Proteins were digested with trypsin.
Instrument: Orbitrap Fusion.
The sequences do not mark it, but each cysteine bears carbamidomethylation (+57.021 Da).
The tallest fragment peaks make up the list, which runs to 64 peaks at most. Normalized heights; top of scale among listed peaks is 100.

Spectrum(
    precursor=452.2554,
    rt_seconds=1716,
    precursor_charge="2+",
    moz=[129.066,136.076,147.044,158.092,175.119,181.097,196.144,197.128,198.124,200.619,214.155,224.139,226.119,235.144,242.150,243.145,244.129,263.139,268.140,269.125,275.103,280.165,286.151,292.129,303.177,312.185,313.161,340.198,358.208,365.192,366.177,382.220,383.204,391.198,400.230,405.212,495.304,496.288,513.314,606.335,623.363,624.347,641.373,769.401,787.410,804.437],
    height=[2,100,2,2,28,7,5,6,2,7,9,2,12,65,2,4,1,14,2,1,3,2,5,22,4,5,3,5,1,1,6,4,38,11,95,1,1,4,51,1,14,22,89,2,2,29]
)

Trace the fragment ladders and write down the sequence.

With m/z 452.2554 and charge 2+, the precursor has a neutral mass of 902.496 Da.

y series, C-terminal end first, starting from the mass of water plus a proton (19.018):
y1 175.119: +156.101 = R
y2 303.177: +128.058 = Q
y3 400.230: +97.053 = P
y4 513.314: +113.084 = L/I
y5 641.373: +128.059 = Q
y6 804.437: +163.064 = Y
The whole peptide (MH+) lies 99.07 above the last y ion, matching V

The b ladder begins at 1.007 (a proton) and is read from the N-terminus:
b2 263.139: +262.132 = tentatively V + Y, order unknown
b3 391.198: +128.059 = Q

The spectrum is assigned to VYQIPQR, calculated mass 902.497 Da. Note that the steps do not separate L from I.

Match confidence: 0.99
Fragment assignments:
175.119,y1
303.177,y2
400.230,y3
513.314,y4
641.373,y5
804.437,y6
263.139,b2
391.198,b3
158.092,y1-17
286.151,y2-17
382.220,y3-18
383.204,y3-17
495.304,y4-18
496.288,y4-17
624.347,y5-17
787.410,y6-17
235.144,a2
198.124,internal PQ-28
214.155,internal QI-28
226.119,internal PQ
242.150,internal QI
292.129,internal YQ
405.212,internal YQI
136.076,imm Y